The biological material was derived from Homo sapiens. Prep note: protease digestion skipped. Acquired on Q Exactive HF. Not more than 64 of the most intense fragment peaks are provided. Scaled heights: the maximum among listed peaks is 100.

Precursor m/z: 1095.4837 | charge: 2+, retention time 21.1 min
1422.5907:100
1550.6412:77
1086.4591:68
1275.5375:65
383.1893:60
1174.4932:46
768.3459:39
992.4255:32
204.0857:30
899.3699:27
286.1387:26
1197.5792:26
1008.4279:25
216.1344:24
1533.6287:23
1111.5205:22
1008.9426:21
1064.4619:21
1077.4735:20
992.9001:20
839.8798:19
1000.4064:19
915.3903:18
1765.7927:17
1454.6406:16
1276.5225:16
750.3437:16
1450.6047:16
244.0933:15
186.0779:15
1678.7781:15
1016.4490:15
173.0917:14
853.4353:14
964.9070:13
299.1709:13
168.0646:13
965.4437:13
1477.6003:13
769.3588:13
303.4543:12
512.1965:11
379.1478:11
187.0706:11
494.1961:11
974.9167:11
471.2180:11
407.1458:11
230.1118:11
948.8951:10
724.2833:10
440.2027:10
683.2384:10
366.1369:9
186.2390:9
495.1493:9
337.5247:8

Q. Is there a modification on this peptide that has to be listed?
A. Modifications to report: none.

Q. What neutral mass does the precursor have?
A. Applying (m/z − 1.00728) × 2 yields 2188.953 Da.

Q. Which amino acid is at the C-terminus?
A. Threonine (T).

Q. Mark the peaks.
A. y4 at 379.1478, y8 at 899.3699, y9 at 1000.4064, y11 at 1174.4932, y12 at 1275.5375, y13 at 1422.5907, y14 at 1550.6412, y15 at 1678.7781, y15²⁺ at 839.8798, y16 at 1765.7927, y17²⁺ at 964.9070, y18²⁺ at 1008.4279, b5 at 512.1965, b7 at 768.3459, b8 at 915.3903, b9 at 1016.4490, b18²⁺ at 992.4255, y14-NH3 at 1533.6287, b3-H2O at 244.0933, b4-H2O at 407.1458, b5-H2O at 494.1961, b7-H2O at 750.3437, parent-H2O²⁺ at 1086.4591, internal SK at 216.1344, b7 iso1 at 769.3588, y18²⁺ iso1 at 1008.9426, y12 iso1 at 1276.5225

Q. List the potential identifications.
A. SSSYSKQFTSSTSYNRGDST (99%)

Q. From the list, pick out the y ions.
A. y4, y8, y9, y11, y12, y13, y14, y15, y16, y17 and y18.

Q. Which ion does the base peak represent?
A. What appears at m/z 1422.5907 is y13, namely the last 13 residues (FTSSTSYNRGDST), charge 1+.

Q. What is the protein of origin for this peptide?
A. Fibrinogen alpha chain (FGA, P02671), residues 576 to 595.